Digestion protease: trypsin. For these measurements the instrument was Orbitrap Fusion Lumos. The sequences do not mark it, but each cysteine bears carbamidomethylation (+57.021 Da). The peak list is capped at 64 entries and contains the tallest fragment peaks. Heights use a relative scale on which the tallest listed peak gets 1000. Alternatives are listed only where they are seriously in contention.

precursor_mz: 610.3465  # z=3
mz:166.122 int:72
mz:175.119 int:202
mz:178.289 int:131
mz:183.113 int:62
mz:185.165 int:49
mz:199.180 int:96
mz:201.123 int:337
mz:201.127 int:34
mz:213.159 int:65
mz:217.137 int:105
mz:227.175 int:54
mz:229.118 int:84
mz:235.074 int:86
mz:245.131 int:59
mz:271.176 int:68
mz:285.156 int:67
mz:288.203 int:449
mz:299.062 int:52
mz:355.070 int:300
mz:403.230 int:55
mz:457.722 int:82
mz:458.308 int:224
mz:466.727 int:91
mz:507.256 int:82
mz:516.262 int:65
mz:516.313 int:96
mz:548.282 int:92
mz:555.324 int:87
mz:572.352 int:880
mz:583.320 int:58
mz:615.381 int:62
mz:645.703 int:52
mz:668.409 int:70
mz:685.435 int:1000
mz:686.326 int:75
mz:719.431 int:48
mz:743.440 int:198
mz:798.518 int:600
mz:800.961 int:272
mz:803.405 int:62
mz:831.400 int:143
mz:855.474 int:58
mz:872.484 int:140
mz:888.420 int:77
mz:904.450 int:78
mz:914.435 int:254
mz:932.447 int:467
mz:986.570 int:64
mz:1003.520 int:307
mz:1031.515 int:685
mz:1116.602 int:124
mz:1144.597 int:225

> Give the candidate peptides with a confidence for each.
DLYRPGETVILNGLLR, probability 99%

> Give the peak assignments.
m/z 175.119: y1
m/z 185.165: int. VI-CO
m/z 199.180: int. IL-CO
m/z 201.123: a2
m/z 213.159: int. VI
m/z 227.175: int. IL
m/z 229.118: b2
m/z 271.176: y2-NH3
m/z 285.156: int. LNG
m/z 288.203: y2
m/z 457.722: b8-H2O++
m/z 458.308: y4
m/z 466.727: b8++
m/z 507.256: b9-H2O++
m/z 516.262: b9++
m/z 548.282: b4
m/z 555.324: y5-NH3
m/z 572.352: y5
m/z 668.409: y6-NH3
m/z 685.435: y6
m/z 719.431: y13++
m/z 798.518: y7
m/z 800.961: y14++
m/z 803.405: a7
m/z 831.400: b7
m/z 904.450: a8
m/z 914.435: b8-H2O
m/z 932.447: b8
m/z 1003.520: a9
m/z 1031.515: b9
m/z 1116.602: a10
m/z 1144.597: b10

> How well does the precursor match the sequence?
The error is -1.6 ppm, given a calculated m/z of 610.3475.